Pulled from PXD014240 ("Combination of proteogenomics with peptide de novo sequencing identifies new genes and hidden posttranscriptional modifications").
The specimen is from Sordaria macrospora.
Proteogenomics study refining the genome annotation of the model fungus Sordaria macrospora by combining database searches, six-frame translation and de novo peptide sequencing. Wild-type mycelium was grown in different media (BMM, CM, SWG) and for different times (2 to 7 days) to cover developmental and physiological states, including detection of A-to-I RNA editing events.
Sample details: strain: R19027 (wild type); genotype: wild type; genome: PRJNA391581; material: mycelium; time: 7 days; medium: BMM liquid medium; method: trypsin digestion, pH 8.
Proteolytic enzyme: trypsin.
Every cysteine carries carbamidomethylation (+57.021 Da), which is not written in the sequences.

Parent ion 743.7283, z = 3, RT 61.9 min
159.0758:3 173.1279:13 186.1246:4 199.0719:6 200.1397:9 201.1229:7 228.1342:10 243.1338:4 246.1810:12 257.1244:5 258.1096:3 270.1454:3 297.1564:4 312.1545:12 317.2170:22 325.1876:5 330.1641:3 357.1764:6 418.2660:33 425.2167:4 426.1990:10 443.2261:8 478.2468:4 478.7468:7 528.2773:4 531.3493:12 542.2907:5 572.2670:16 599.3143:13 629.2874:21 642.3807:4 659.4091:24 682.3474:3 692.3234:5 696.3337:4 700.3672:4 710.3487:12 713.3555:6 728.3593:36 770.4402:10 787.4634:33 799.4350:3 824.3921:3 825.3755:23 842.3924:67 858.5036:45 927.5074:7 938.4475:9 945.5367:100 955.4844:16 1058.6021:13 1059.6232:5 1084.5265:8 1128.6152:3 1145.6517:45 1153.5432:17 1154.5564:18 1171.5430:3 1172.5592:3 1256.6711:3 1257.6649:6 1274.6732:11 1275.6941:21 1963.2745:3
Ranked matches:
1) [Acetyl]-SGKQEGVNIESLSAQQLTAVK: 99%
PTMs: acetylation on the N-terminus
Formula: C94H161N27O35
Mass error: -0.8 ppm
Matched intensity: 83%
Bonds covered: 15 of 20
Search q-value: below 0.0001
Neutral mass: 2228.163 Da
Identified fragments:
159.0758 3 a2
173.1279 13 ?
186.1246 4 internal-GK
199.0719 6 ?
200.1397 9 internal-NI-CO
201.1229 7 y4-NH3++
228.1342 10 internal-NI
243.1338 4 internal-IE
246.1810 12 y2
257.1244 5 internal-QQ
258.1096 3 internal-QE
270.1454 3 ?
297.1564 4 b3-H2O
312.1545 12 internal-IES-H2O
317.2170 22 y3
325.1876 5 ?
330.1641 3 internal-IES
357.1764 6 internal-NIE
418.2660 33 y4
425.2167 4 b4-H2O
426.1990 10 b4-NH3
443.2261 8 b4
478.2468 4 b9++
478.7468 7 ?
528.2773 4 ?
531.3493 12 y5
542.2907 5 ?
572.2670 16 b5
599.3143 13 ?
629.2874 21 b6
642.3807 4 y6-NH3
659.4091 24 y6
682.3474 3 ?
692.3234 5 ?
696.3337 4 ?
700.3672 4 ?
710.3487 12 b7-H2O
713.3555 6 ?
728.3593 36 b7
770.4402 10 y7-NH3
787.4634 33 y7
799.4350 3 ?
824.3921 3 b8-H2O
825.3755 23 b8-NH3
842.3924 67 b8
858.5036 45 y8
927.5074 7 ?
938.4475 9 b9-NH3
945.5367 100 y9
955.4844 16 b9
1058.6021 13 ?
1059.6232 5 ?
1084.5265 8 b10
1128.6152 3 y11-NH3
1145.6517 45 y11
1153.5432 17 b11-H2O
1154.5564 18 b11-H2O 13C
1171.5430 3 ?
1172.5592 3 ?
1256.6711 3 y12-H2O
1257.6649 6 y12-NH3
1274.6732 11 ?
1275.6941 21 ?
1963.2745 3 ?